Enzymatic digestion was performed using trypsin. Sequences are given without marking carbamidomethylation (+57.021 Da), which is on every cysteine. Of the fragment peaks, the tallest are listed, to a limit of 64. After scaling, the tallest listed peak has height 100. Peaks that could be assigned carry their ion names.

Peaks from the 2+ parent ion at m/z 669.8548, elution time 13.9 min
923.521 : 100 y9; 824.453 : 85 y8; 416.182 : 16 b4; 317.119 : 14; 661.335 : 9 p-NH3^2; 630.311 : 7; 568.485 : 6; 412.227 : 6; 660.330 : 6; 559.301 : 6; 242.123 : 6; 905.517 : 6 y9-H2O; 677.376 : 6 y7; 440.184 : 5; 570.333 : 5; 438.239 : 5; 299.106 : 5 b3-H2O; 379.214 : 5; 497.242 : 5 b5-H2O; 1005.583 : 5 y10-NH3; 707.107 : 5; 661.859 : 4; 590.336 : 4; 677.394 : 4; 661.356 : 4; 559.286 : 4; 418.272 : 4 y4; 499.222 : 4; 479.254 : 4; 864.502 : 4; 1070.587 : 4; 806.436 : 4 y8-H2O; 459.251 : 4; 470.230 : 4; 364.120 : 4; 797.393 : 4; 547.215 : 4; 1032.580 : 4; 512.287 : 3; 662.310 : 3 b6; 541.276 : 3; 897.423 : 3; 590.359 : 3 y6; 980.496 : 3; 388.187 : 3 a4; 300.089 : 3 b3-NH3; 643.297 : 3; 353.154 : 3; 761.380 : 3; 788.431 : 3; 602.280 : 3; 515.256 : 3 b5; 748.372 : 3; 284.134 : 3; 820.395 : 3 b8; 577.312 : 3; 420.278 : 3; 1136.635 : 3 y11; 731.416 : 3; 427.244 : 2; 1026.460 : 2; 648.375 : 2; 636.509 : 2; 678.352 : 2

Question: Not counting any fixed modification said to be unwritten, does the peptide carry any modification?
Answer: No reportable modification.

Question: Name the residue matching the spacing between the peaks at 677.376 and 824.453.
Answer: The spacing comes out at 147.077. That corresponds to phenylalanine (F), residue mass 147.068.

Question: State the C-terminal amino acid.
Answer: K, that is, lysine.

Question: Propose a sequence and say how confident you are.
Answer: SDNVVFSATGITK (high, 99%)

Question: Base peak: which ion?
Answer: What appears at m/z 923.521 is y9, namely the last 9 residues (VFSATGITK), charge 1+.

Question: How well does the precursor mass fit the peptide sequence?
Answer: theoretical_mz=669.8486; error=+9.2 ppm.

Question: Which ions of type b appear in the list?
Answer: b4, b5, b6 and b8.

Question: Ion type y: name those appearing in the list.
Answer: y4, y6, y7, y8, y9 and y11.